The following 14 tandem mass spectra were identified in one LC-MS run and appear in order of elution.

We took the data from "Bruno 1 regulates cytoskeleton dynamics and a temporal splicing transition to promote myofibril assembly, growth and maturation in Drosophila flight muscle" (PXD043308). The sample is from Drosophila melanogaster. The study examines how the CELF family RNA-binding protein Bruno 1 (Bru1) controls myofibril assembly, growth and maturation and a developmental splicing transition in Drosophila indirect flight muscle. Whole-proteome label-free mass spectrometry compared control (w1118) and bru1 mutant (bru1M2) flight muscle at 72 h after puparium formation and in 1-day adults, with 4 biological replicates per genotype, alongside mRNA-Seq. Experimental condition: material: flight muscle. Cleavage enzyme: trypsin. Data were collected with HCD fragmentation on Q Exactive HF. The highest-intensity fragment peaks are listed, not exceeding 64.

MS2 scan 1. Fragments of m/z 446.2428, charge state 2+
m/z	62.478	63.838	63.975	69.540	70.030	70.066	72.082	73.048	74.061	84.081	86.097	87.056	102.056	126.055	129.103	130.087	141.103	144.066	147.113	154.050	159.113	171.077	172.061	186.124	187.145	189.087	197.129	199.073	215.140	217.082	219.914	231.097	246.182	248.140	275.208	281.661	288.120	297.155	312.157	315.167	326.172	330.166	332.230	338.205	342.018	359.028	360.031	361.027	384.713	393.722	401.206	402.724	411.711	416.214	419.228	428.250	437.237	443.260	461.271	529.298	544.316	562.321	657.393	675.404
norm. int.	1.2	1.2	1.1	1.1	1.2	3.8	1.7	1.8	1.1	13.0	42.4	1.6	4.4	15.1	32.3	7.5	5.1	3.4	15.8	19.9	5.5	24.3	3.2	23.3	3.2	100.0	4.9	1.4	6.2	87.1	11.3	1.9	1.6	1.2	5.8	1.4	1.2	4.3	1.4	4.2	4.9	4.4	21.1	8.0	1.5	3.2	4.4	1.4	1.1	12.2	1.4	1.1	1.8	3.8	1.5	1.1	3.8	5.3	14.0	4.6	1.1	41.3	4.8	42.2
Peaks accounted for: 74.061 [imm. T], 84.081 [imm. K-17], 86.097 [imm. L/I], 102.056 [imm. E], 129.103 [y1-18], 130.087 [y1-17], 147.113 [y1], 186.124 [int(GK)], 187.145 [int(LT-28)], 189.087 [a2], 197.129 [int(LT-18)], 199.073 [b2-18], 215.140 [int(LT)], 217.082 [b2], 231.097 [int(TE)], 275.208 [y2], 281.661 [y5^2], 288.120 [int(TEG)], 297.155 [int(EGK-18)], 312.157 [b3-18], 315.167 [int(EGK)], 330.166 [b3], 332.230 [y3], 338.205 [y6^2], 393.722 [y7-18^2], 401.206 [int(LTEG)], 402.724 [y7^2], 416.214 [int(TEGK)], 437.237 [p-18^2], 443.260 [y4-18], 461.271 [y4], 562.321 [y5], 657.393 [y6-18], 675.404 [y6]
Possible sequences:
* SELTEGKK [99%]
Mass error: +0.2 ppm | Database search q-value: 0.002 | Observed mass: 890.471 Da

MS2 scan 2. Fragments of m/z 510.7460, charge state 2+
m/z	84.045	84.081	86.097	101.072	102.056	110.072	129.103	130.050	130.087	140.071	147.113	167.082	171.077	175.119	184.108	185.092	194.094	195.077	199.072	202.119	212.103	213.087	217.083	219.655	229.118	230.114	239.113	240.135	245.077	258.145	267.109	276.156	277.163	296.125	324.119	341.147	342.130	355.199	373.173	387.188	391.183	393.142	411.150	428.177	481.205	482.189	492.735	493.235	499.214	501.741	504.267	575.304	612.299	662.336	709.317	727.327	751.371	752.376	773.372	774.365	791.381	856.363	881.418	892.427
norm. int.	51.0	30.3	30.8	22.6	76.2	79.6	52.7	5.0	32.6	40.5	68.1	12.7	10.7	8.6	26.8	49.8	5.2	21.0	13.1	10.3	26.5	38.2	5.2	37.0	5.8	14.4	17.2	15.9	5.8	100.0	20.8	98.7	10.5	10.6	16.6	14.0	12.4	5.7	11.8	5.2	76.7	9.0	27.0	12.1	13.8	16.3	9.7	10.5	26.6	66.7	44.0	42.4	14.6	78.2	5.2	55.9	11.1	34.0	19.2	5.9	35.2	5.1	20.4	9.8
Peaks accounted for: 84.045 [imm. E-18], 84.081 [imm. K-17], 86.097 [imm. L/I], 101.072 [a1], 102.056 [imm. E], 129.103 [y1-18], 130.087 [y1-17], 147.113 [y1], 199.072 [int(ES-18)], 202.119 [a2], 212.103 [b2-18], 213.087 [b2-17], 217.083 [int(ES)], 229.118 [int(ID)], 230.114 [b2], 245.077 [int(DE)], 258.145 [y2-18], 276.156 [y2], 341.147 [b3-18], 342.130 [b3-17], 373.173 [y3-18], 387.188 [y7-18^2], 391.183 [y3], 428.177 [b4-18], 499.214 [b5-18], 501.741 [p-18^2], 504.267 [y4], 575.304 [y5], 612.299 [b6-18], 662.336 [y6], 727.327 [b7-18], 773.372 [y7-18], 791.381 [y7], 856.363 [b8-18], 892.427 [y8]
Possible sequences:
* QTESAIDEK [99%]
Mass error: +0.3 ppm | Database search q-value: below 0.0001 | Observed mass: 1019.477 Da

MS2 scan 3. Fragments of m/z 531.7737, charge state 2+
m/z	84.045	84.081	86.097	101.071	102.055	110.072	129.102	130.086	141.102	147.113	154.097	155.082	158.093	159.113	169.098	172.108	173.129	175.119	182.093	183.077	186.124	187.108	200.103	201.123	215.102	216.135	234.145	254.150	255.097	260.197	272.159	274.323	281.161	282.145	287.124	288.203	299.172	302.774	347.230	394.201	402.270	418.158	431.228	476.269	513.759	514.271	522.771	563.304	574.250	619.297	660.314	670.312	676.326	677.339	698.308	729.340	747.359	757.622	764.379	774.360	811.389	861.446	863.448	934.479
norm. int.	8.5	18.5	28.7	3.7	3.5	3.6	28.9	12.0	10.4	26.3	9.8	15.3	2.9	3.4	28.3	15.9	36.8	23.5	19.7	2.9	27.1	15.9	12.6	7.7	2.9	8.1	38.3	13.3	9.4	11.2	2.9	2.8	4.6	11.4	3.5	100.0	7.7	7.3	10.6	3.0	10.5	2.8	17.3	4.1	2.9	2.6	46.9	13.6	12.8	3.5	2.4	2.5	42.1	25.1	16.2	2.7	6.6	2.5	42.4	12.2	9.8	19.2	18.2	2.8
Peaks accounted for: 84.045 [imm. E-18], 84.081 [imm. K-17], 86.097 [imm. L/I], 101.071 [a1], 102.055 [imm. E], 129.102 [y1-18], 130.086 [y1-17], 147.113 [y1], 159.113 [int(VS-28)], 169.098 [int(VS-18)], 172.108 [a2], 173.129 [int(IS-28)], 182.093 [b2-18], 183.077 [b2-17], 187.108 [int(VS)], 200.103 [b2], 201.123 [int(IS)], 216.135 [y2-18], 234.145 [y2], 281.161 [b3-18], 282.145 [b3-17], 299.172 [b3], 347.230 [y3], 418.158 [int(SNSE)], 476.269 [y4], 522.771 [p-18^2], 563.304 [y5], 660.314 [y6-17], 698.308 [b7-18], 747.359 [y7-17], 764.379 [y7], 811.389 [b8-18], 863.448 [y8], 934.479 [y9]
Possible sequences:
* QAVSNSEISK [99%]
Mass error: -2.3 ppm | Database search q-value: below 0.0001 | Observed mass: 1061.533 Da

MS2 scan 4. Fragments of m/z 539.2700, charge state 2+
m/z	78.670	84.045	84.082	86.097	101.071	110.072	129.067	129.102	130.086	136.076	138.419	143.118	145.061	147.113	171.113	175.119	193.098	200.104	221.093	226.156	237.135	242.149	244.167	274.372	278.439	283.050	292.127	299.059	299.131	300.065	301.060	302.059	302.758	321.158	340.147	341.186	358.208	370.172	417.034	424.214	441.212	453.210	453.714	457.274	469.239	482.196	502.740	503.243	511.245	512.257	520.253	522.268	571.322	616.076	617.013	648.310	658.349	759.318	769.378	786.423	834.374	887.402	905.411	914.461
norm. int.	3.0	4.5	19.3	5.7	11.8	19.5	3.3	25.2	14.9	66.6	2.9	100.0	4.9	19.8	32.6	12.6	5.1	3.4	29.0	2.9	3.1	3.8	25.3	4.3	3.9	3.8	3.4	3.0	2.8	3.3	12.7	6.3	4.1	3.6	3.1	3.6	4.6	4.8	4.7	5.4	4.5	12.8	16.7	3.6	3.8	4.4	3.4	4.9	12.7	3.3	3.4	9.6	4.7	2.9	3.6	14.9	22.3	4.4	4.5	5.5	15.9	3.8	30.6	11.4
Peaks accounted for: 84.045 [imm. Q-17], 84.082 [imm. K-17], 101.071 [imm. Q], 129.102 [y1-18], 130.086 [y1-17], 136.076 [imm. Y], 147.113 [y1], 193.098 [a2], 221.093 [b2], 226.156 [y2-18], 244.167 [y2], 292.127 [b3], 341.186 [y3-17], 358.208 [y3], 457.274 [y4], 571.322 [y5], 658.349 [y6], 769.378 [y7-17], 786.423 [y7], 834.374 [b8], 914.461 [y9]
Possible sequences:
* YGAQSNVNPK [99%]
Mass error: +0.3 ppm | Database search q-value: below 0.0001 | Observed mass: 1076.525 Da

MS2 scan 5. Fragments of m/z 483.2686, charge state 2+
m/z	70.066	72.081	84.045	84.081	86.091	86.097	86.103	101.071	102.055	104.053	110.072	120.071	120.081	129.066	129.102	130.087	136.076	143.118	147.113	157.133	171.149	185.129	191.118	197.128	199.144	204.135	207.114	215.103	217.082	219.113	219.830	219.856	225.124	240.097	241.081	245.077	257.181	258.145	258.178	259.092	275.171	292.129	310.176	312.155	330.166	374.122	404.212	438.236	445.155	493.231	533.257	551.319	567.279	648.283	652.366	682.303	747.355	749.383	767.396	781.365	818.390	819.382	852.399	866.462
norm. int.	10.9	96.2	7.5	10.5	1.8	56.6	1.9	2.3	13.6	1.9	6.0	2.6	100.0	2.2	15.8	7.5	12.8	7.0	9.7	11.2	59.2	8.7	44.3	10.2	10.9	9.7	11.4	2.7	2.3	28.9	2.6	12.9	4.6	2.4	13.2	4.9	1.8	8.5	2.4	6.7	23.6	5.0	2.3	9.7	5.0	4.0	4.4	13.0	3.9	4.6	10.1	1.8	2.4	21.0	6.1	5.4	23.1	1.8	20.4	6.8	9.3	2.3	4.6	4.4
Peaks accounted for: 72.081 [imm. V], 84.045 [imm. Q-17], 84.081 [imm. K-17], 86.097 [imm. L/I], 101.071 [imm. Q], 129.102 [y1-18], 130.087 [y1-17], 136.076 [imm. Y], 147.113 [y1], 171.149 [a2], 199.144 [b2], 215.103 [int(VD)], 217.082 [int(DT)], 258.145 [y2-17], 275.171 [y2], 292.129 [int(YQ)], 312.155 [int(DTL-18)], 330.166 [int(DTL)], 438.236 [y3], 493.231 [int(DTLY)], 551.319 [y4], 652.366 [y5], 749.383 [y6-18], 767.396 [y6], 866.462 [y7]
Possible sequences:
* VVDTLYQK [99%]
Mass error: -0.3 ppm | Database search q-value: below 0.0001 | Observed mass: 964.523 Da
Probably co-isolated: FAVDEEAGK (2+), giving 204.135 [y2], 219.113 [b2], 404.212 [y4], 533.257 [y5], 648.283 [y6], 747.355 [y7], 818.390 [y8]

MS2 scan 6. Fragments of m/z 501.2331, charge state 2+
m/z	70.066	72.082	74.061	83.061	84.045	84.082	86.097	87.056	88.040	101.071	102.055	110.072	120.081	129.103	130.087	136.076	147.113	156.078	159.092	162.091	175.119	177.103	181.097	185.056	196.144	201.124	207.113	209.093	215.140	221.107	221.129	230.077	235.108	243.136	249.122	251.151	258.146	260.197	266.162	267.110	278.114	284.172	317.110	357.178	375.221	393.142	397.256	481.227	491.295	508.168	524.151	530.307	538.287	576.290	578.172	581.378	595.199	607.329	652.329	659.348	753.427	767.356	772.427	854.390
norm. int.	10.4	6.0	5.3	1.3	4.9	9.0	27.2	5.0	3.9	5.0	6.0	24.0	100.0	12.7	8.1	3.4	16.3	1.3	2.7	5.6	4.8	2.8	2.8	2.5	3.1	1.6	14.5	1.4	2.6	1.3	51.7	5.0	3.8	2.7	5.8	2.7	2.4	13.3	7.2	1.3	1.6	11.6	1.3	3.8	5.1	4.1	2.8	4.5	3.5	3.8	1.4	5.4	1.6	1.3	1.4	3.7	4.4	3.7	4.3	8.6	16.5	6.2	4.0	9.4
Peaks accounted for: 84.082 [imm. K-17], 86.097 [imm. L/I], 87.056 [imm. N], 88.040 [imm. D], 120.081 [imm. F], 129.103 [y1-18], 130.087 [y1-17], 136.076 [imm. Y], 147.113 [y1], 207.113 [a2], 230.077 [int(DN)], 235.108 [b2], 260.197 [y2], 278.114 [int(NY)], 317.110 [int(SDN)], 375.221 [y3], 393.142 [int(DNY)], 508.168 [int(DNYD)], 538.287 [y4], 652.329 [y5], 767.356 [y6], 854.390 [y7]
Possible sequences:
* FSDNYDIK [99%]
Mass error: +1.5 ppm | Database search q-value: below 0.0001 | Observed mass: 1000.452 Da

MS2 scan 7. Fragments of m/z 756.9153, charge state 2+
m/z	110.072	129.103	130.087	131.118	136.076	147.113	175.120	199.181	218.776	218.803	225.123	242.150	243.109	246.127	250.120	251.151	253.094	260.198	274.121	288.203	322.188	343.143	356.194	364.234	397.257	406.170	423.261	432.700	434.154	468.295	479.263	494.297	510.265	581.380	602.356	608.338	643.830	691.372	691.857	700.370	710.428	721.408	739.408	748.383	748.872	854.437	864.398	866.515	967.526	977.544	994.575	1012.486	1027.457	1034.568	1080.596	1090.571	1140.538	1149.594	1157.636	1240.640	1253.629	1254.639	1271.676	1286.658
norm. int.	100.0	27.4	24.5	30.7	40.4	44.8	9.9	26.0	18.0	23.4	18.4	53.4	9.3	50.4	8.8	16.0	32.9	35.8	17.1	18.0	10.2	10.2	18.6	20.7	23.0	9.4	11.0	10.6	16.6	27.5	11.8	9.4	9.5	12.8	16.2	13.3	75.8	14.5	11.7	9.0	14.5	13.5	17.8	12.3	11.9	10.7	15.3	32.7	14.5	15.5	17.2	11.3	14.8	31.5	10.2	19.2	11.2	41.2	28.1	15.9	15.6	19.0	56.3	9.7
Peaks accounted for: 110.072 [imm. H], 129.103 [y1-18], 130.087 [y1-17], 136.076 [imm. Y], 147.113 [y1], 199.181 [a2], 242.150 [int(QL)], 251.151 [int(IH)], 253.094 [int(HD)], 260.198 [y2], 356.194 [int(QLN)], 364.234 [b3], 423.261 [y3], 479.263 [b4], 494.297 [y4], 510.265 [b9^2], 608.338 [y5], 643.830 [y11^2], 691.372 [y12-18^2], 691.857 [y12-17^2], 700.370 [y12^2], 977.544 [y8], 1034.568 [y9], 1090.571 [b10], 1149.594 [y10], 1253.629 [b11], 1254.639 [b11 13C], 1286.658 [y11]
Possible sequences:
* LIHDGQQLNAYIK [99%]
Mass error: +4.2 ppm | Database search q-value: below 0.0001 | Observed mass: 1511.816 Da

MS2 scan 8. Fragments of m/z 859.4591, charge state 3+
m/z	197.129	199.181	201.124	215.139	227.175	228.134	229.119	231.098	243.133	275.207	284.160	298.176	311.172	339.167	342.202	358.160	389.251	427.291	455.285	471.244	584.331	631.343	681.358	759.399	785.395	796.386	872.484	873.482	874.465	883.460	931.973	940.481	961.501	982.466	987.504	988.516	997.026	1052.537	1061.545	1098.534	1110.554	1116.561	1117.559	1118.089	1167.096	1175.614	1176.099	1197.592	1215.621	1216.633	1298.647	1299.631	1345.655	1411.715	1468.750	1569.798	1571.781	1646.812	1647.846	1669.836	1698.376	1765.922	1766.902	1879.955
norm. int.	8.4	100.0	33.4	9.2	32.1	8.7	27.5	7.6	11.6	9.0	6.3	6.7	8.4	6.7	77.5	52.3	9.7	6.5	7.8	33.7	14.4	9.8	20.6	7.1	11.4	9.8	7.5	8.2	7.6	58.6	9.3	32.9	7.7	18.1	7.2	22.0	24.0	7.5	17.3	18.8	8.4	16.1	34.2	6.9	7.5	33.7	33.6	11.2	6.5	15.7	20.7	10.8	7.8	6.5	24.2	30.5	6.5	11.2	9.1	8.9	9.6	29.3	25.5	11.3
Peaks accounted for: 197.129 [int(PV)], 199.181 [a2], 201.124 [int(VT)], 215.139 [int(LT)], 227.175 [b2], 228.134 [int(IN)], 229.119 [int(ID)], 243.133 [int(LE)], 275.207 [y2], 298.176 [int(PVT)], 311.172 [int(NPV)], 342.202 [b3], 358.160 [int(DLE)], 389.251 [y3], 427.291 [a4], 455.285 [b4], 471.244 [int(IDLE)], 584.331 [b5], 681.358 [y5], 785.395 [y13^2], 796.386 [y6], 874.465 [y15-18^2], 883.460 [y15^2], 931.973 [y16-17^2], 940.481 [y16^2], 982.466 [y7], 988.516 [y17-17^2], 997.026 [y17^2], 1052.537 [y18-18^2], 1061.545 [y18^2], 1110.554 [y8], 1118.089 [y19^2], 1167.096 [y20-17^2], 1175.614 [y20^2], 1197.592 [y9], 1215.621 [b21^2], 1298.647 [y10], 1411.715 [y11], 1468.750 [y12], 1569.798 [y13], 1765.922 [y15], 1879.955 [y16]
Possible sequences:
* IIDLEINPVTGLTSKWDYENKK [99%]
Mass error: +0.8 ppm | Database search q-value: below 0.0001 | Observed mass: 2575.355 Da

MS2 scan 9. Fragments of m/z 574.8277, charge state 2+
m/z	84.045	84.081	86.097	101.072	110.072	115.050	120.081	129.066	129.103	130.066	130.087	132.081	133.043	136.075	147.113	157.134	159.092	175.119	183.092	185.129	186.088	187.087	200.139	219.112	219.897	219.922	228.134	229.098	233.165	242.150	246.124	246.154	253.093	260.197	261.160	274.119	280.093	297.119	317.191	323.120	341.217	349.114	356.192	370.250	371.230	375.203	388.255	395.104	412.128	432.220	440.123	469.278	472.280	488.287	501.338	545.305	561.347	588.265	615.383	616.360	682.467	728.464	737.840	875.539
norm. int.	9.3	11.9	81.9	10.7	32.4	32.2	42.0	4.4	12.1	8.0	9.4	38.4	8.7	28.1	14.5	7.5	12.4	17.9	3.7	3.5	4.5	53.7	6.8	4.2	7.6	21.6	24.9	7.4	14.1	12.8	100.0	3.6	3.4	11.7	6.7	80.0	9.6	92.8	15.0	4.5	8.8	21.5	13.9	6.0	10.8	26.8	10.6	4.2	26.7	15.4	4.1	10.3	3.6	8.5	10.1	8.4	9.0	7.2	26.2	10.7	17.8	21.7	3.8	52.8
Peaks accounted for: 84.045 [imm. Q-17], 84.081 [imm. K-17], 86.097 [imm. L/I], 101.072 [imm. Q], 120.081 [imm. F], 129.103 [y1-18], 130.087 [y1-17], 147.113 [y1], 159.092 [imm. W], 246.124 [a2], 260.197 [y2], 274.119 [b2], 341.217 [int(INL)], 356.192 [int(NLQ)], 371.230 [y3-17], 375.203 [int(FIN)], 388.255 [y3], 469.278 [int(INLQ)], 488.287 [int(FINL)], 501.338 [y4], 615.383 [y5], 728.464 [y6], 875.539 [y7]
Possible sequences:
* SWFINLQIK [99%]
Mass error: +1.6 ppm | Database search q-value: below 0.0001 | Observed mass: 1147.641 Da

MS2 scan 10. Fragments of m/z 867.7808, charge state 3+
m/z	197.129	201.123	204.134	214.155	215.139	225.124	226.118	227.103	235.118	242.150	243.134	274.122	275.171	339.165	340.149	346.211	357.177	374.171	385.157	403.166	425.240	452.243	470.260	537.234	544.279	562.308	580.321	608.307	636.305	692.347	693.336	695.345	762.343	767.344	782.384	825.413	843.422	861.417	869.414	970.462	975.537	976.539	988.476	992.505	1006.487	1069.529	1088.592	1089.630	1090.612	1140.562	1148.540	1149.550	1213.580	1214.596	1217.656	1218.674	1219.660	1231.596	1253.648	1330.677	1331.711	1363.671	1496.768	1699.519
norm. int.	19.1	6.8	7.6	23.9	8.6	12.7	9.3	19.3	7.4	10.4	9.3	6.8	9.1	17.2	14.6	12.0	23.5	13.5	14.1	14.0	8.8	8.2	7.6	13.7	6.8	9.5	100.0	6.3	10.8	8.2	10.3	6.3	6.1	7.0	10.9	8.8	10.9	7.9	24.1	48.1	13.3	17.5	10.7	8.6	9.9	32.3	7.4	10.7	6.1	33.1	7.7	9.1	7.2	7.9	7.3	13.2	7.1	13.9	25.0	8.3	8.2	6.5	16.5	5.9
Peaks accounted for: 201.123 [int(VT)], 204.134 [y2], 214.155 [a2], 225.124 [b2-17], 227.103 [int(PE)], 235.118 [int(PH)], 242.150 [b2], 275.171 [y3], 339.165 [b3-18], 340.149 [b3-17], 346.211 [y4], 357.177 [b3], 374.171 [int(PEF)], 470.260 [b4], 537.234 [int(PEFY)], 580.321 [y6], 636.305 [int(PEFYV)], 695.345 [y7], 782.384 [y8], 825.413 [b7-18], 843.422 [b7], 869.414 [y9], 970.462 [y10], 988.476 [b8-18], 1006.487 [b8], 1069.529 [y11], 1140.562 [y12], 1231.596 [b11-18], 1253.648 [y13], 1330.677 [b12-18], 1496.768 [y16]
Possible sequences:
* QIDLPEFYVGSVLAVTSSDPHAAGK [99%]
Mass error: +3.2 ppm | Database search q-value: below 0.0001 | Observed mass: 2600.321 Da
Probably co-isolated: ELC(cam)IELGLITTDEVK (2+), giving 243.134 [b2], 403.166 [b3], 692.347 [y6], 975.537 [y9], 1217.656 [y11]

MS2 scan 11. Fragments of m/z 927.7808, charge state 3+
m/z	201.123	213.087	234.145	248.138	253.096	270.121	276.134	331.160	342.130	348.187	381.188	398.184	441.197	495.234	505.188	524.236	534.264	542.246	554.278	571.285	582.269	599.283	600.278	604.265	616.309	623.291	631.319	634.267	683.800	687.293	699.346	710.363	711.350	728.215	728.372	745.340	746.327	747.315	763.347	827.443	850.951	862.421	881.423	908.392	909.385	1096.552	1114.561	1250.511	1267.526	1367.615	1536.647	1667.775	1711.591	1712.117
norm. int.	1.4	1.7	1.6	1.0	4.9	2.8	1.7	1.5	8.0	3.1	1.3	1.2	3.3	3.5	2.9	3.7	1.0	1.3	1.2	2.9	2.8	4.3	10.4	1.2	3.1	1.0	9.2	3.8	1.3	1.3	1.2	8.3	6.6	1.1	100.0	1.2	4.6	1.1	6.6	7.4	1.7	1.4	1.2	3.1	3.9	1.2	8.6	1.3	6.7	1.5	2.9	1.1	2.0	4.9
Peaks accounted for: 201.123 [int(VT)], 213.087 [int(PD)], 234.145 [y2], 248.138 [a2], 276.134 [b2], 331.160 [y3-17], 342.130 [int(PDE)], 348.187 [y3], 398.184 [int(PWN)], 441.197 [int(PDEV)], 495.234 [int(PPWN)], 534.264 [y4], 542.246 [int(PDEVT)], 582.269 [int(PPWNS)], 599.283 [b6-17], 616.309 [b6], 631.319 [y5], 699.346 [b7-64], 710.363 [y6-18], 711.350 [y6-17], 728.372 [y6], 745.340 [b7-18], 746.327 [b7-17], 763.347 [b7], 827.443 [y7], 908.392 [b8-18], 909.385 [b8-17], 1096.552 [y9-18], 1114.561 [y9], 1250.511 [b11-17], 1267.526 [b11], 1536.647 [b14-18], 1667.775 [b15]
Possible sequences:
* QFSGPVM(ox)YPDEVTSLWTVPPWNSK [90%]
Mass error: +1.8 ppm | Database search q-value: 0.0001 | Observed mass: 2780.321 Da

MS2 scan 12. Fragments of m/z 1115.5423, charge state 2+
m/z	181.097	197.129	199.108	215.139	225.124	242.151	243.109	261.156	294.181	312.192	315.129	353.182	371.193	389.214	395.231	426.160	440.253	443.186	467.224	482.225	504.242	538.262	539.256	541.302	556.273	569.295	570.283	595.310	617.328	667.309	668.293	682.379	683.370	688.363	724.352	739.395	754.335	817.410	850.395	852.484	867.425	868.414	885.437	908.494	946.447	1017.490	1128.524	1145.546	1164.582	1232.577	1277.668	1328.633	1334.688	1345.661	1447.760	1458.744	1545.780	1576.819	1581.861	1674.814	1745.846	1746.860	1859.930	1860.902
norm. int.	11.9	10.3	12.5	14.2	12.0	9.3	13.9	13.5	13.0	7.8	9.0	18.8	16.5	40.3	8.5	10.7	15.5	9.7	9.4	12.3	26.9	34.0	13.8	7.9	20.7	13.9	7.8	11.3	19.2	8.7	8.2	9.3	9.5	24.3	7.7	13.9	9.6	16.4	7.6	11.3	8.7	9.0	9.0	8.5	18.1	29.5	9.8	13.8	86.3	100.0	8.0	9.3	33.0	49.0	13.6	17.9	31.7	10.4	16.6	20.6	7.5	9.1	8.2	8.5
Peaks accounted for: 215.139 [a2], 225.124 [b2-18], 242.151 [int(IQ)], 243.109 [int(QN)], 261.156 [y2], 315.129 [int(NAE)], 353.182 [b3-18], 371.193 [b3], 389.214 [y4], 443.186 [int(QNAE)], 467.224 [b4-18], 504.242 [y5], 538.262 [b5-18], 556.273 [b5], 617.328 [y6], 667.309 [b6-18], 668.293 [b6-17], 688.363 [y7], 754.335 [b7-18], 817.410 [y8], 867.425 [b8-18], 868.414 [b8-17], 885.437 [b8], 946.447 [y9], 1017.490 [y10], 1128.524 [y11-17], 1145.546 [y11], 1232.577 [y12], 1328.633 [y13-17], 1345.661 [y13], 1458.744 [y14], 1545.780 [y15], 1674.814 [y16], 1745.846 [y17], 1746.860 [y17 13C]
Possible sequences:
* EIQNAESLISQAEEALDGANK [99%]
Mass error: -2.7 ppm | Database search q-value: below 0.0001 | Observed mass: 2229.070 Da

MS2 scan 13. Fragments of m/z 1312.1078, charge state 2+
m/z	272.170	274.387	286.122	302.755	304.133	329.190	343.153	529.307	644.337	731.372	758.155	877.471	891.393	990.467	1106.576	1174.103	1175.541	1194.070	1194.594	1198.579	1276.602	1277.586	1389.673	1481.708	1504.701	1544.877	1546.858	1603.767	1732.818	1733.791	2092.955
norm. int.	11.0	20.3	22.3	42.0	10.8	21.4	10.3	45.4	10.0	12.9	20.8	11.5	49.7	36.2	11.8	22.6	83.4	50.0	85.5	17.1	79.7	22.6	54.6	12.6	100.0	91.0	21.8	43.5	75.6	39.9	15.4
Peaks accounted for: 272.170 [y2], 286.122 [b3-18], 304.133 [b3], 329.190 [y3], 529.307 [y5], 644.337 [y6], 731.372 [y7], 891.393 [b8], 990.467 [y9], 1175.541 [y11], 1276.602 [y12], 1389.673 [y13], 1504.701 [y14], 1603.767 [y15], 1732.818 [b16], 2092.955 [y19]
Possible sequences:
* MTAINSC(cam)IEVDLTGQVC(cam)SDSIGPR [99%]
Mass error: -2.9 ppm | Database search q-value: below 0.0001 | Observed mass: 2622.201 Da

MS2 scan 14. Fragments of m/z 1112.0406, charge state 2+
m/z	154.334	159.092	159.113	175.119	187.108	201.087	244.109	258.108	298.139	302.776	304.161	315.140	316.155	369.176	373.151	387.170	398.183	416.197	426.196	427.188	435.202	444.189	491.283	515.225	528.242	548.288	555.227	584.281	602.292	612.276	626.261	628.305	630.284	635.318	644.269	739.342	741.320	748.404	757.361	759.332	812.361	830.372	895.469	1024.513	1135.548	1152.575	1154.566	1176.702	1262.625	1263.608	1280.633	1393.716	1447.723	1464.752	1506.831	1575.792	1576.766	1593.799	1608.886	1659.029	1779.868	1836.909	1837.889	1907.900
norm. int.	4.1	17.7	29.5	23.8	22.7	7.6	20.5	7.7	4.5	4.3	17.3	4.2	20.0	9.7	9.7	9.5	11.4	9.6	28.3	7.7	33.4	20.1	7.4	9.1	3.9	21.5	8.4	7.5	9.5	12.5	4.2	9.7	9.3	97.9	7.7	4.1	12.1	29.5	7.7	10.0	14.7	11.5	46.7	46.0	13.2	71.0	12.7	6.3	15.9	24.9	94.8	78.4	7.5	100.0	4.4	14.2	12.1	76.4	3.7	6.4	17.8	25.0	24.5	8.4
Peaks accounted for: 159.092 [imm. W], 159.113 [a2], 175.119 [y1], 187.108 [b2], 201.087 [int(EA)], 244.109 [int(GW)], 258.108 [int(QE)], 298.139 [b3-18], 304.161 [y2], 316.155 [b3], 369.176 [b4-18], 373.151 [int(GWE)], 426.196 [b5-18], 435.202 [y3], 444.189 [int(EAGW)], 548.288 [y4], 602.292 [a6], 612.276 [b6-18], 630.284 [b6], 635.318 [y5], 741.320 [b7-18], 748.404 [y6], 759.332 [b7], 812.361 [b8-18], 830.372 [b8], 895.469 [y7], 1024.513 [y8], 1135.548 [y9-17], 1152.575 [y9], 1262.625 [y10-18], 1263.608 [y10-17], 1280.633 [y10], 1393.716 [y11], 1447.723 [y12-17], 1464.752 [y12], 1575.792 [y13-18], 1576.766 [y13-17], 1593.799 [y13], 1779.868 [y14], 1836.909 [y15]
Possible sequences:
* SVEAGWEALQQEFISLMER [99%]
Mass error: -0.5 ppm | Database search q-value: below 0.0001 | Observed mass: 2222.067 Da